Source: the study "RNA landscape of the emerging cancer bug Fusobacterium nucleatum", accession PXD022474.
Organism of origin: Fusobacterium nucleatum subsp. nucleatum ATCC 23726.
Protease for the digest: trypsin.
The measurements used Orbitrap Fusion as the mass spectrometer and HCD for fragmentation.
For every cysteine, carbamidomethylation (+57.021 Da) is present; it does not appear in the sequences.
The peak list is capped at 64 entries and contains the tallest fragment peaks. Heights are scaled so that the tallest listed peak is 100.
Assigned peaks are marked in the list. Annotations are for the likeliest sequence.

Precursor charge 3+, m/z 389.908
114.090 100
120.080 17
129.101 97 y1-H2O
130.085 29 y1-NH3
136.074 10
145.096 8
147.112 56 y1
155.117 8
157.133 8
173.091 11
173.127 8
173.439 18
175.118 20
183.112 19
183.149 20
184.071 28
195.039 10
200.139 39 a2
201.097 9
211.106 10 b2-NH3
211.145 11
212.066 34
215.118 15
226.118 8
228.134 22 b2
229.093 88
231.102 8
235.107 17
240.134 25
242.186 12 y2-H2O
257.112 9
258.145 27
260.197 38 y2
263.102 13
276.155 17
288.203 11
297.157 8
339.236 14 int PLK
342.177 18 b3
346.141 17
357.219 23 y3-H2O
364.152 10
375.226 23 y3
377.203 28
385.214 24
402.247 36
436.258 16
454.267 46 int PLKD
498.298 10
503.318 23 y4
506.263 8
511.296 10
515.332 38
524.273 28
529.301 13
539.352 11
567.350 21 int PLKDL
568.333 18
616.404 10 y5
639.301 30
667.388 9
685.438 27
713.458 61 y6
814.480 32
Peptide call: INNIPLKDLK [99%]
Modifications: none | Elemental formula: C53H94N14O15 | Theoretical neutral mass: 1166.7023 Da | Backbone bonds with an ion: 8 of 9 | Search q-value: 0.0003 | Source protein: Trk system potassium uptake protein TrkA (trkA, D5RB08) | Residues: 394-403 | Species: Fusobacterium nucleatum